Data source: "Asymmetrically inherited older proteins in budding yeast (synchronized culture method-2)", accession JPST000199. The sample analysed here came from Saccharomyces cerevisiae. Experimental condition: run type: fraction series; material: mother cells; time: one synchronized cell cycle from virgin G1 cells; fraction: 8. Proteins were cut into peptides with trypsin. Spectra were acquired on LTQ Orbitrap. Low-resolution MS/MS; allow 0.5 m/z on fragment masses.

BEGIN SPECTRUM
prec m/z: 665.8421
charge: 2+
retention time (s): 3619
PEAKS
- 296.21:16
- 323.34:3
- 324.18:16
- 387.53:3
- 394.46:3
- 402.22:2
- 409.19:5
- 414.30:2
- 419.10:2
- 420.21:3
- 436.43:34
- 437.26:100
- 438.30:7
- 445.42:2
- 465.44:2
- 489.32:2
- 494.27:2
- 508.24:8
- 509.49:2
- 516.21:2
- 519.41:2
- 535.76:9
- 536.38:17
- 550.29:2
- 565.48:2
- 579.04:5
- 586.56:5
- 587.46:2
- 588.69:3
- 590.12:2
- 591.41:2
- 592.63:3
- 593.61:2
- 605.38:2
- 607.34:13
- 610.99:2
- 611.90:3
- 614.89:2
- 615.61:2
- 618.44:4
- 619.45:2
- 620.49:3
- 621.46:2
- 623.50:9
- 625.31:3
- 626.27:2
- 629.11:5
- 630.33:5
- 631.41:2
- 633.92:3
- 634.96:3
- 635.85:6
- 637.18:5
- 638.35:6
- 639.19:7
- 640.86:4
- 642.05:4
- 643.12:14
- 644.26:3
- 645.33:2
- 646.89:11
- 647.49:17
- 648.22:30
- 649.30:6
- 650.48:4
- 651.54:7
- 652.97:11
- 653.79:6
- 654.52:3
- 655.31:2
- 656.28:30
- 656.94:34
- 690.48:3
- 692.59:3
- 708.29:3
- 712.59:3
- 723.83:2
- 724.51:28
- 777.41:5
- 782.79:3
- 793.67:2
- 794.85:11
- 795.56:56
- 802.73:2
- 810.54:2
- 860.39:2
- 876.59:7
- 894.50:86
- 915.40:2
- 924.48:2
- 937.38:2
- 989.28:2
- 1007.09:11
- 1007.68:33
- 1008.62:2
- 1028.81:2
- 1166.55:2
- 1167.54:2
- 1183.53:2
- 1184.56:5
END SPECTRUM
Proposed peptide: C(+57.02)YIVATNDAGLK(+6.02) (99%)
Modifications: carbamidomethylation on C1 and a heavy SILAC label on K12
Elemental formula: C51[13C]6H93N15O19S
Theoretical neutral mass: 1329.6694 Da
Precursor mass error: +0.2 ppm
Backbone bonds with an ion: 8 of 11
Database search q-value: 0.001
From protein: rRNA-processing protein FCF1 (FCF1, Q05498)
Location: 150-161
Annotation: y3 at 323.34, y4 at 394.46, y5 at 509.49, y6 at 623.50, y7 at 724.51, y8 at 795.56, y9 at 894.50, y10 at 1007.68, b2 at 324.18, b3 at 437.26, b4 at 536.38, b5 at 607.34, b6 at 708.29, b8 at 937.38, y8-H2O at 777.41, y9-H2O at 876.59, b6-H2O at 690.48, a2 at 296.21, a3 at 409.19, a4 at 508.24, parent-H2O²⁺ at 656.94, b3 13C at 438.30